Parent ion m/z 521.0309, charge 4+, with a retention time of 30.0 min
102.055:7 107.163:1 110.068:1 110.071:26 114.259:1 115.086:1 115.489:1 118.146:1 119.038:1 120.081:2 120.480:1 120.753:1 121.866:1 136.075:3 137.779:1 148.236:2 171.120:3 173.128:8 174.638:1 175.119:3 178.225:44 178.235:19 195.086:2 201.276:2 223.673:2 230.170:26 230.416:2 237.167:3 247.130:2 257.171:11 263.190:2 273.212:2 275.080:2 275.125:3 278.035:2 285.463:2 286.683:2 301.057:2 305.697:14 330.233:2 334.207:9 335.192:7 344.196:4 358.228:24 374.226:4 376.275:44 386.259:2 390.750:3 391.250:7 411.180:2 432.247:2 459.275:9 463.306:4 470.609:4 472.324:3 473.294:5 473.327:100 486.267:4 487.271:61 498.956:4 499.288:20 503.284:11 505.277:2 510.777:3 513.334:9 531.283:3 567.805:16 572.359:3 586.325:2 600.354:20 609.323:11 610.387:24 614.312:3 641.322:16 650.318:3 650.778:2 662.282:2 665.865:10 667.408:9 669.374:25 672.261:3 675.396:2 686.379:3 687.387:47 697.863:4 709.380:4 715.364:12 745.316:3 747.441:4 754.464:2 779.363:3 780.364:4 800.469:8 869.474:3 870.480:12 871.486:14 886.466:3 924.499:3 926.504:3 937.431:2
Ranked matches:
  (tmt)-QEISIM(ox)NC(cam)LHHPK(tmt) (99%)
Modified residues: a TMT 6/10/11-plex tag on the N-terminus, oxidation on M6, carbamidomethylation on C8 and a TMT 6/10/11-plex tag on K13 | Elemental formula: C84[13C]8H151N23[15N]2O25S2 | Monoisotopic mass: 2080.0963 Da | Precursor error: -0.9 ppm | Protein's organism: Rattus norvegicus | Measured neutral mass: 2080.094 Da | Residues the ladder does not order: N7-L9
Identified fragments: 473.327 (y2+) | 487.271 (b2+) | 687.387 (b4+) | 376.275 (y1+) | 230.170 (tag ion) | 110.071 (immonium H) | 669.374 (b4-H2O+) | 358.228 (b1+) | 610.387 (y3+) | 600.354 (b3+) | 641.322 (y8++) | 567.805 (y7++) | 305.697 (y3++) | 609.323 (y8-CH4SO++) | 665.865 (y9-CH4SO++) | 459.275 (a2+) | 800.469 (b5+) | 102.055 (immonium E) | 697.863 (y9++) | 747.441 (y4+) | 374.226 (y4++) | 237.167 (y2++) | 275.125 (int HH) | 572.359 (a3+) | 411.180 (int C(cam)LH) | 247.130 (int HH-CO) | 330.233 (a1+) | 275.080 (int NC(cam))
Apparently also in the isolation window: (tmt)-AMAM(ox)ELGPHK(tmt) [z=3] - 432.247 (b2+) | 503.284 (b3+) | 513.334 (y2+) | 650.318 (b4+) | 667.408 (y4+) | 779.363 (b5+)

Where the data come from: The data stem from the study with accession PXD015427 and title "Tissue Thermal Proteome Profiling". The sample originates from Rattus norvegicus. The peptides come from proteins digested with trypsin. Which instrument and fragmentation? Q Exactive and HCD.